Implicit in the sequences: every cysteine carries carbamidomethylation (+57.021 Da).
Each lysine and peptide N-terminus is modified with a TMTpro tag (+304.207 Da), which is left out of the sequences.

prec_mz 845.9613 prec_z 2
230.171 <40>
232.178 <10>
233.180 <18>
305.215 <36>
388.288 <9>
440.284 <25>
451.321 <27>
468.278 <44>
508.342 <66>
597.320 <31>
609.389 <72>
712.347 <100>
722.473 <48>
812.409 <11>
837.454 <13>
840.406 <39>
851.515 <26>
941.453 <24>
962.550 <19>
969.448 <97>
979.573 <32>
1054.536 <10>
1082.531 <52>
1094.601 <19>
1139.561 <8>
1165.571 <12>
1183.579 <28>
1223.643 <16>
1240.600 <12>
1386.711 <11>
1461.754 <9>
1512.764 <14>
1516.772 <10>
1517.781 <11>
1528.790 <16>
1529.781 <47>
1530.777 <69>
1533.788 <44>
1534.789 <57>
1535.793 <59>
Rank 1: YEDQELTGK, 99%
Modifications: only the fixed ones; Molecular formula: C62[13C]14H121N13[15N]4O25; Theoretical neutral mass: 1689.9071 Da; Precursor mass error: +0.6 ppm; Share of listed intensity explained: 67%; Bond coverage: 8 of 8; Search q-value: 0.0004; Protein match: Tyrosine-protein kinase BAZ1B (BAZ1B, Q9UIG0); Protein positions: 580-588; Species: Homo sapiens; Neutral mass: 1689.908 Da
Ion assignments:
451.321	y1 +K
508.342	y2 +G
609.389	y3 +T
722.473	y4 +L
851.515	y5 +E
979.573	y6 +Q
1094.601	y7 +D
1223.643	y8 +E
468.278	b1 +Y
597.320	b2 +E
712.347	b3 +D
840.406	b4 +Q
969.448	b5 +E
1082.531	b6 +L
1183.579	b7 +T
1240.600	b8 +G
962.550	y6-NH3
1165.571	b7-H2O
440.284	a1
812.409	a4
941.453	a5
1054.536	a6
837.454	prec-NH3++
305.215	cleaved tag

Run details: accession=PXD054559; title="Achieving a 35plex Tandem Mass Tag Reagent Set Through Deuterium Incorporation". Sample source (organism): Homo sapiens. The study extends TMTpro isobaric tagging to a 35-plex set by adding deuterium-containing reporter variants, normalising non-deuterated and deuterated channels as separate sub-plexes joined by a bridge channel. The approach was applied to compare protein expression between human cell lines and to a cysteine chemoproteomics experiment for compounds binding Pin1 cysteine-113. Conditions of this sample: material: cells. Digestion protease: trypsin. The data were collected using HCD fragmentation.